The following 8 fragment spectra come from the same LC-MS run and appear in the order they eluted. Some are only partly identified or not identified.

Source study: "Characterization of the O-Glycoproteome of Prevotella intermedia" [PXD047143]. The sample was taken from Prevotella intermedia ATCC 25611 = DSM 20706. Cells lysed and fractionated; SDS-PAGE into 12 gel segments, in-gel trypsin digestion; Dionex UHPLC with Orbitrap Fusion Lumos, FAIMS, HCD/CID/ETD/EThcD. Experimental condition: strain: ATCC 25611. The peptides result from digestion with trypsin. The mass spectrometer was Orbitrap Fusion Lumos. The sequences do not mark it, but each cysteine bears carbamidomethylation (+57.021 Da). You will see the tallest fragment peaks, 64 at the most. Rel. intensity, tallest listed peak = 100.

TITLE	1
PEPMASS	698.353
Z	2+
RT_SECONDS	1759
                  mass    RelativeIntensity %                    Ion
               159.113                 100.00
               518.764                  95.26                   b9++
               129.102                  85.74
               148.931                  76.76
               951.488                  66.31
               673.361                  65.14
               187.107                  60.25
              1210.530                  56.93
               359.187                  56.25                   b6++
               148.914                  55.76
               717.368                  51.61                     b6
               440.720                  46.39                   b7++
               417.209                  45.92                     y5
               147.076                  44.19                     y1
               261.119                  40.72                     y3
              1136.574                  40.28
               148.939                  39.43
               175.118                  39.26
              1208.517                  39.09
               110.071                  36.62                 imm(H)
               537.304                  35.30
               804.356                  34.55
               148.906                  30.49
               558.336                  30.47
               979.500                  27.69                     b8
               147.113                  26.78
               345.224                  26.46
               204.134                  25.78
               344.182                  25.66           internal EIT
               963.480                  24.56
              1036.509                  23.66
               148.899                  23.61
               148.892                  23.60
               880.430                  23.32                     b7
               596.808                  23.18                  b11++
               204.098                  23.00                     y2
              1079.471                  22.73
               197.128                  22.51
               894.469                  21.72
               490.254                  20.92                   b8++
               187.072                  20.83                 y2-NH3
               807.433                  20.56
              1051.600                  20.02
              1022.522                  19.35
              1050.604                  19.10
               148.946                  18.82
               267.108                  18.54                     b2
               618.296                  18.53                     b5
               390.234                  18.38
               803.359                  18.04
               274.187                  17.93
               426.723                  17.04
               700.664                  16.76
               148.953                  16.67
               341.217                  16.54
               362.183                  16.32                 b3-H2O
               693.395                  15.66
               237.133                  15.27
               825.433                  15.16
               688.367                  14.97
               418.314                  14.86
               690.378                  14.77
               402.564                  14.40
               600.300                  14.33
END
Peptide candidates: {"HEITHVYVGVGGQ": "firm, 99%"}
PTMs: none
Intensity explained: 31%
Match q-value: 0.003
Precursor neutral mass: 1394.691 Da
Peptide ends: one end was not made by the enzyme

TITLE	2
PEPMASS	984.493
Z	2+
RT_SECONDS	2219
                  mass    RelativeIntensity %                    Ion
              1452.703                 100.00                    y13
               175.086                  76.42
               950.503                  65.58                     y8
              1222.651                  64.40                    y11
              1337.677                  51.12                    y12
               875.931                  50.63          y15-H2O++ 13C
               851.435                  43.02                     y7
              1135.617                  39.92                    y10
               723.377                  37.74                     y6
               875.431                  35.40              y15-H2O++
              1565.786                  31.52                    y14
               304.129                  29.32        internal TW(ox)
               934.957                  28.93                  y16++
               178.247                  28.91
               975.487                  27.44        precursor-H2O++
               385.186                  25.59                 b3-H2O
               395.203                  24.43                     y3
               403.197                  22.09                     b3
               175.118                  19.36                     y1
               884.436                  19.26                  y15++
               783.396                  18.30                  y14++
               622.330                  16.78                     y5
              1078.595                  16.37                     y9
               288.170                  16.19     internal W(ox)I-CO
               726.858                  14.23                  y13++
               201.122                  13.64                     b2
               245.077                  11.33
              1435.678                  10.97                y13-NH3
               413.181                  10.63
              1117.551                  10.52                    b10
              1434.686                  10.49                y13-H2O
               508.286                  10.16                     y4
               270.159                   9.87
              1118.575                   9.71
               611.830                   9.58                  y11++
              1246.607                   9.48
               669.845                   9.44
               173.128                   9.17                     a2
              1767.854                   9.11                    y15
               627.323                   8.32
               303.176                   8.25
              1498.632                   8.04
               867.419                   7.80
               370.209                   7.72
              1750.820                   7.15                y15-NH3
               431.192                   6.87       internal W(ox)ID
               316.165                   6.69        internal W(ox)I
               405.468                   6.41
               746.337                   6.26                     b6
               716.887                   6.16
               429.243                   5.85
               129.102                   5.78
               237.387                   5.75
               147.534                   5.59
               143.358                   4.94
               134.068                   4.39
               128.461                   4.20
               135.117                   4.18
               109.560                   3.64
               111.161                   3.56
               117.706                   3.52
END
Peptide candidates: {"VTW(ox)IDDSGKVQTNLGYR": "good, 90%"}
PTMs: oxidation on W3
Intensity explained: 77%
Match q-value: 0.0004
Precursor neutral mass: 1966.971 Da

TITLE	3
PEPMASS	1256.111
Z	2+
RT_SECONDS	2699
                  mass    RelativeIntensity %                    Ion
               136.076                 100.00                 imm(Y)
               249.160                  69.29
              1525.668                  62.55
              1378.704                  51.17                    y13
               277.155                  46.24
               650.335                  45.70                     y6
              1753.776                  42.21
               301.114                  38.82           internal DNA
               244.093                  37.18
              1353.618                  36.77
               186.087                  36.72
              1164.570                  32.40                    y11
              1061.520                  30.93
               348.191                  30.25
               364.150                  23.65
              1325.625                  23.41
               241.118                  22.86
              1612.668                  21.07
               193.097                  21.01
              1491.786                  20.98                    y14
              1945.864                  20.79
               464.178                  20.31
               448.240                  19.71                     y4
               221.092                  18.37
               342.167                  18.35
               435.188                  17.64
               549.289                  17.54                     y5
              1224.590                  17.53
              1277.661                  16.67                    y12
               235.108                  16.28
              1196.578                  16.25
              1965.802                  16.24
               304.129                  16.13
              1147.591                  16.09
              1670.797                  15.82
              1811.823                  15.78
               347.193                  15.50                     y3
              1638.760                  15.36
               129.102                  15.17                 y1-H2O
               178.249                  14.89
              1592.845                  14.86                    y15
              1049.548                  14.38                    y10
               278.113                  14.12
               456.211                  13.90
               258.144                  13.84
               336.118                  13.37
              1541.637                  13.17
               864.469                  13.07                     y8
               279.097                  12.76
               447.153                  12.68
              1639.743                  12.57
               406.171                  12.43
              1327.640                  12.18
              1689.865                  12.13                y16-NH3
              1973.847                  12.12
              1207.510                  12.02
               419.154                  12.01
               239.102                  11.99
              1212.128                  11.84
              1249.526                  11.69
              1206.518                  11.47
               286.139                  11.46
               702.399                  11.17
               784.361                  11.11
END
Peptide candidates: {"AKYDPETNTLTLDNATITTTGE(me)K": "fair, 75%"}
Precursor neutral mass: 2510.207 Da

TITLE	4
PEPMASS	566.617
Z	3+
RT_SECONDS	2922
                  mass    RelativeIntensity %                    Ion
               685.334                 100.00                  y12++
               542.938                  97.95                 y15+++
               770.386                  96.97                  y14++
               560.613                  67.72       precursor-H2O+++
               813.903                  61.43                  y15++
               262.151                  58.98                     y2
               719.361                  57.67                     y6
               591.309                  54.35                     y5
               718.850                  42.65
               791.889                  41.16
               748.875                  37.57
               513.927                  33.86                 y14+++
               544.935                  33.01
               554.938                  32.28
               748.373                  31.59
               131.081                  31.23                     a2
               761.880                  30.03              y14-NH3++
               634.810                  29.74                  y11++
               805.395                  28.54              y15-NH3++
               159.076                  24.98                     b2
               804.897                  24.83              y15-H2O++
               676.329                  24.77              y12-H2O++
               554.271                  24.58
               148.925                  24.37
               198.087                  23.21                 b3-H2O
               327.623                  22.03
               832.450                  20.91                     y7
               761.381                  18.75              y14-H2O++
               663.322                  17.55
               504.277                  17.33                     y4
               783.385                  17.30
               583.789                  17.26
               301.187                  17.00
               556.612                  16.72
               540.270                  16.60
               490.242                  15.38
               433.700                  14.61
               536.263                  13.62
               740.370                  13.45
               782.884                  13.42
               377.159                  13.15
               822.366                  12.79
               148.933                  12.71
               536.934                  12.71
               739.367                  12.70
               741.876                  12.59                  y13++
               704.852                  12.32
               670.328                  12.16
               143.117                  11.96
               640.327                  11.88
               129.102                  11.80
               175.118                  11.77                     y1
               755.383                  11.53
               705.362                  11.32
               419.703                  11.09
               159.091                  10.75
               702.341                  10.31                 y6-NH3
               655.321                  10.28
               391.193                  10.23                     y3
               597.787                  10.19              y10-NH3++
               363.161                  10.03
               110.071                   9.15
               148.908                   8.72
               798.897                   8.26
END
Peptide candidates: {"ASGITGEVLLQSLESR + a calcium ion in place of two protons (+37.947 Da) (site open)": "good, 90%"}
Precursor neutral mass: 1696.829 Da

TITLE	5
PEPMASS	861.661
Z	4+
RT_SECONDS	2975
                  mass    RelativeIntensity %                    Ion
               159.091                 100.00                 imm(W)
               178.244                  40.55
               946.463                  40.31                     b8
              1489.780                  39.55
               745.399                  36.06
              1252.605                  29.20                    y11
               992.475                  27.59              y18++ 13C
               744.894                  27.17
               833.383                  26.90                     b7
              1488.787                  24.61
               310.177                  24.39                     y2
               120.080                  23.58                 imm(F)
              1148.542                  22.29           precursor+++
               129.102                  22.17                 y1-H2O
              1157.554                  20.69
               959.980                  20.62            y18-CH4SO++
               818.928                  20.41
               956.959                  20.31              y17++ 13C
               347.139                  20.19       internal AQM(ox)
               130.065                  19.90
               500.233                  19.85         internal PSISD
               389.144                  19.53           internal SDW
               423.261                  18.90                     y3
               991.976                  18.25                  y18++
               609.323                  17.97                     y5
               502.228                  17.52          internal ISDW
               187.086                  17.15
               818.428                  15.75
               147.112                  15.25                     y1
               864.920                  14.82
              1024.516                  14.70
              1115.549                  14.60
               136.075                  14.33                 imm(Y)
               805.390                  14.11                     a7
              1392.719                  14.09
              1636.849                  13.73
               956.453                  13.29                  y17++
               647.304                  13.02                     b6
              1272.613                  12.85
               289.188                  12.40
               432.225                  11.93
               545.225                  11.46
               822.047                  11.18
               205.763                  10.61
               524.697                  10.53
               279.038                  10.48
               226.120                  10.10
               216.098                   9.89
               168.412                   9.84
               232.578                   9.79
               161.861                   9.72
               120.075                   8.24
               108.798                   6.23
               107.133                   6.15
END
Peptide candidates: {"FPSISDWIWSNQANAAQM(ox)KN(deam)DADKVADIYK": "fair, 70%", "FPSISDWIWSNQAN(deam)AAQM(ox)KNDADKVADIYK": "speculative, 5%"}
Localization is not certain.
Precursor neutral mass: 3442.615 Da

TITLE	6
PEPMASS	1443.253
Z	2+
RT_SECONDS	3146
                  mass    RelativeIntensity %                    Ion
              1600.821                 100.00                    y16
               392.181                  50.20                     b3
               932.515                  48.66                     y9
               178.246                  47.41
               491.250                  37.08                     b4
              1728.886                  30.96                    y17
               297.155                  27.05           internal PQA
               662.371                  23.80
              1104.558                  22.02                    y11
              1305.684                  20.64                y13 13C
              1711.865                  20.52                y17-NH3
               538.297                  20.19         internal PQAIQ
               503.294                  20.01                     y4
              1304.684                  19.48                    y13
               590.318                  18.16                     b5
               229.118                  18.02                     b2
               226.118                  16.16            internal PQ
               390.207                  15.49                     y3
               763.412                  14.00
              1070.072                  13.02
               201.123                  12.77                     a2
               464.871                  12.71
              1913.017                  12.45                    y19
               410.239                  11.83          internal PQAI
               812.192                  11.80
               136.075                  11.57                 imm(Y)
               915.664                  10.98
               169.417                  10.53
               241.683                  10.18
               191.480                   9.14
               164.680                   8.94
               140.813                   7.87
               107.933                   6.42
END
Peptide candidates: {"DIYVVGTPQAIQPAQSIGN(deam)GSTALLTNR": "good, 90%"}
PTMs: deamidation on N19
Intensity explained: 74%
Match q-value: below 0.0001
Precursor neutral mass: 2884.491 Da

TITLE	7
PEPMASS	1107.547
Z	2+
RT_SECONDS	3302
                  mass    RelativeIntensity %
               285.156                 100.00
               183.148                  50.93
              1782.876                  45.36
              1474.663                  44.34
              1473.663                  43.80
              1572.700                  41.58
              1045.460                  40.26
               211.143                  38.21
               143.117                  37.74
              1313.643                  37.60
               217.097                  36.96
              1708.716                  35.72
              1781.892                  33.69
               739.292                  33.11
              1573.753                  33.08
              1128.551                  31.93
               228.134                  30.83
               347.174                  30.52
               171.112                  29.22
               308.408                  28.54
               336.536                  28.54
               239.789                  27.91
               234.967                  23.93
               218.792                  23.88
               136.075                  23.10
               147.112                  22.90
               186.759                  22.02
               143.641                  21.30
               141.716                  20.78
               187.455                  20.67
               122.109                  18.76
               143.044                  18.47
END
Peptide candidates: no reliable match
Precursor neutral mass: 2213.079 Da

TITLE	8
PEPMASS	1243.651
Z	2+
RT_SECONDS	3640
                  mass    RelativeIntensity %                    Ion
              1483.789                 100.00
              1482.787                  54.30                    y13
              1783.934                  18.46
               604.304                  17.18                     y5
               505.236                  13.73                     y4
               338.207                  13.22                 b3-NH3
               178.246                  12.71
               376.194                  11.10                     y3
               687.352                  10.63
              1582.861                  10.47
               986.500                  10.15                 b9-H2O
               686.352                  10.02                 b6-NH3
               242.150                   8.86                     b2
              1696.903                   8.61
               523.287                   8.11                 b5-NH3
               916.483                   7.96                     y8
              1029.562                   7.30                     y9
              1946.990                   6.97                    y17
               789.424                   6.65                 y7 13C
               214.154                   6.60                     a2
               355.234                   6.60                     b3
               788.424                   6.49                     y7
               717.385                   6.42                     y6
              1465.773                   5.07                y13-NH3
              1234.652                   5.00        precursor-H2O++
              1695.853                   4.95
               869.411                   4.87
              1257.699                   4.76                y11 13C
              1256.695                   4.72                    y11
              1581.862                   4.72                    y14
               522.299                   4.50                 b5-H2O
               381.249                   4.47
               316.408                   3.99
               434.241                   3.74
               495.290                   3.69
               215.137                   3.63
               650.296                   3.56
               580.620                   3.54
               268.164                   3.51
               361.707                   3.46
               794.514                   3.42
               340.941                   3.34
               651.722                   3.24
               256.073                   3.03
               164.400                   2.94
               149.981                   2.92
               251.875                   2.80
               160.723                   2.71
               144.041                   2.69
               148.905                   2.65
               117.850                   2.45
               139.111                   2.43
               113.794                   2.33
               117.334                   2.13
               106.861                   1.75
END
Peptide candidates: {"QLLANYSN(deam)VPENLIQAIVESNR": "good, 95%"}
PTMs: deamidation on N8
Intensity explained: 48%
Precursor neutral mass: 2485.287 Da